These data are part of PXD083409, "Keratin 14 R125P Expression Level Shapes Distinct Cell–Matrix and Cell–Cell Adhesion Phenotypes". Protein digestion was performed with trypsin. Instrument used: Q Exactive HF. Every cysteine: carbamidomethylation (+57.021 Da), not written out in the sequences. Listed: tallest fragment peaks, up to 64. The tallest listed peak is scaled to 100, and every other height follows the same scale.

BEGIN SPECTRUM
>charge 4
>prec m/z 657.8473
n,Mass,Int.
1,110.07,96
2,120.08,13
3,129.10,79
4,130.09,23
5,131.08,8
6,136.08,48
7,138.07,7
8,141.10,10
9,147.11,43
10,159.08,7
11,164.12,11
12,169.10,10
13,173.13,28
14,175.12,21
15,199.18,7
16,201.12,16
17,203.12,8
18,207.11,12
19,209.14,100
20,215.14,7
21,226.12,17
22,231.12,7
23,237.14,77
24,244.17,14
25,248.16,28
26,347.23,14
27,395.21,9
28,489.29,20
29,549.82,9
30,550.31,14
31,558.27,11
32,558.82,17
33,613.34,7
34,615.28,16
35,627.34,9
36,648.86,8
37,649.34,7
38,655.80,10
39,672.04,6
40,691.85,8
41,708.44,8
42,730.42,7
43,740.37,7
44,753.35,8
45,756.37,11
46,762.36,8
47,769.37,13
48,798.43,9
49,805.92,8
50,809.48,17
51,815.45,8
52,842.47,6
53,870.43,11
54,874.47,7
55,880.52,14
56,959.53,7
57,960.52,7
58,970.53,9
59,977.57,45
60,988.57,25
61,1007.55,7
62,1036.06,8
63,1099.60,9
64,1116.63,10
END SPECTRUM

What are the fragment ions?
147.11: y1, 248.16: y2, 347.23: y3, 809.48: y7, 880.52: y8, 977.57: y9, 489.29: y9++, 1007.55: y19++, 672.04: y19+++, 1036.06: y20++, 237.14: b2, 395.21: b4, 558.27: b5, 769.37: b8, 655.80: b13++, 762.36: b15++, 129.10: y1-H2O, 130.09: y1-NH3, 209.14: a2, 131.08: int SA-CO, 141.10: int PA-CO, 159.08: int SA, 169.10: int PA, 173.13: int LS-CO, 201.12: int LS, 215.14: int TI, 110.07: imm(H), 120.08: imm(F), 136.08: imm(Y)

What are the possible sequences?
HVSAYGPGLSHGM[Oxidation]VNKPATFTIVTK 0.99

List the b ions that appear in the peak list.
b2, b4, b5, b8, b13 and b15.

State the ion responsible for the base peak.
m/z 209.14 is assigned as a2, that is, the first 2 residues (HV), charge 1+, minus CO.